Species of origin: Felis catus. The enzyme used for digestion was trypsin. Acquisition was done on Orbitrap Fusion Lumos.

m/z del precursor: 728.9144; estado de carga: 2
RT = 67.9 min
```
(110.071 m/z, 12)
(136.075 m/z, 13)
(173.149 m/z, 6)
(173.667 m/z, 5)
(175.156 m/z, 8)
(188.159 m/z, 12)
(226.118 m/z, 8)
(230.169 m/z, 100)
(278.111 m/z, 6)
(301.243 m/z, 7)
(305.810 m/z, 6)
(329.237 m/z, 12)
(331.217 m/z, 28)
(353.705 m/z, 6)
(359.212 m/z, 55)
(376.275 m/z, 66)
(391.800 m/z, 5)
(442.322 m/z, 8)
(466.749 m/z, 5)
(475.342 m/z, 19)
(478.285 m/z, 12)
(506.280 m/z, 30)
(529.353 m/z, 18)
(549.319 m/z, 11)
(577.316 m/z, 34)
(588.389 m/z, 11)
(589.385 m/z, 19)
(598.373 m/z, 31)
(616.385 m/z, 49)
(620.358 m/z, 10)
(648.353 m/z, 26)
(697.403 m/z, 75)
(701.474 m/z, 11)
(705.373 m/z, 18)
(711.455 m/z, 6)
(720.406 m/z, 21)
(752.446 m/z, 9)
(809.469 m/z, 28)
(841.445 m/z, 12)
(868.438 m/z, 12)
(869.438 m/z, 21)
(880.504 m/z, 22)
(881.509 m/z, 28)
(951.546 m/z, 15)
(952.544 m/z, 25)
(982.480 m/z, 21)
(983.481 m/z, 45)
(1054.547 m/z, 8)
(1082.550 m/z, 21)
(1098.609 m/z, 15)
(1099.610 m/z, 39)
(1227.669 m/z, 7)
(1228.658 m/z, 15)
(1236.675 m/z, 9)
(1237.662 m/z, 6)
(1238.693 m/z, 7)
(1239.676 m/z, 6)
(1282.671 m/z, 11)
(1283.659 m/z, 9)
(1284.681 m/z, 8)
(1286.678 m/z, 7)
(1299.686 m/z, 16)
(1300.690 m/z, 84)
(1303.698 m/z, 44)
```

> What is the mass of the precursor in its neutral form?
Subtract 1.00728 from the m/z and multiply the result by 2: 1455.814 Da.

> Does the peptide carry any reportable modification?
Yes. Modification list: a TMT 6/10/11-plex tag on the N-terminus and a TMT 6/10/11-plex tag on K9.

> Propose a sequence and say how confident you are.
[+229.1629]-EFAAGYNVK[+229.1629]
Certainty: 99%
Next best: none close

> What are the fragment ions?
230.17: whole tag, 376.28: y(1), 359.21: b(1), 577.32: b(3), 506.28: b(2), 809.47: y(5), 331.22: a(1), 648.35: b(4), 880.50: y(6), 982.48: b(7), 589.39: y(3), 475.34: y(2), 705.37: b(5), 1098.61: y(8), 951.55: y(7), 136.08: imm Y, 868.44: b(6), 478.29: a(2), 549.32: a(3), 620.36: a(4), 752.45: y(4)

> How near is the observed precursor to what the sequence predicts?
We calculate m/z 728.9137, so the error is +1.0 ppm.